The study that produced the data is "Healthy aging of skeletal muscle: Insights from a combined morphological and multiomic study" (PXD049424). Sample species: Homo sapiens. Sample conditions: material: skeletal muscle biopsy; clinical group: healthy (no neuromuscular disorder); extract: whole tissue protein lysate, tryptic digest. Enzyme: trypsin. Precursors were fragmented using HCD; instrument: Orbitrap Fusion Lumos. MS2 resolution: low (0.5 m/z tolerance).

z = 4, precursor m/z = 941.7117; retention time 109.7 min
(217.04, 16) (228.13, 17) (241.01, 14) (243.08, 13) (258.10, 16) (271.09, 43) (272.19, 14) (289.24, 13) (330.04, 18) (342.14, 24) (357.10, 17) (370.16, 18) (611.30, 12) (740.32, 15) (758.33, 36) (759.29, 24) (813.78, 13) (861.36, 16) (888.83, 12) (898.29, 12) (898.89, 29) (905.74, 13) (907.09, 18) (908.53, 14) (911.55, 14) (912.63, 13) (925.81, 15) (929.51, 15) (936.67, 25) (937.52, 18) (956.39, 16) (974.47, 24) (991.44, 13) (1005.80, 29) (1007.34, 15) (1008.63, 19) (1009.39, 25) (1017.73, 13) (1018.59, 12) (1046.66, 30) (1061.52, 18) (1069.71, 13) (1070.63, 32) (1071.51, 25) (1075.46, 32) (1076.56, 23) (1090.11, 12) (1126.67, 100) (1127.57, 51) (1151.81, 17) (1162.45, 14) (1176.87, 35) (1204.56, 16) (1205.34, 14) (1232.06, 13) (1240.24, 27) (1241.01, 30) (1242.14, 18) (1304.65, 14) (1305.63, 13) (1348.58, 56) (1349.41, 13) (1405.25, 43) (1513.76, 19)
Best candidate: VGNVQELSELSEQVLETLHDAMHETLCPGVTDAAK
Confidence: firm, 99%
PTMs: none
Formula: C159H259N43O58S2
Theoretical neutral mass: 3762.8081 Da
Precursor mass error: +2.6 ppm
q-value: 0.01
Species: Homo sapiens
Stretches of unproven order: V1-N3, Q5-E6, S8-E9, Q13-V14, L15-E16, T17-L18, H19-H23, P28-D32, A33-K35
Marked peaks: y3 at 289.24, y8 at 758.33, y9 at 861.36, y10 at 974.47, y11 at 1075.46, y12 at 1204.56, y17^2 at 898.89, y19^2 at 1005.80, y21^2 at 1126.67, y23^2 at 1240.24, y24^2 at 1304.65, y25^2 at 1348.58, y29^3 at 1046.66, b3 at 271.09, b4 at 370.16, b7 at 740.32, b9 at 956.39, a3 at 243.08, a4 at 342.14, y11 13C at 1076.56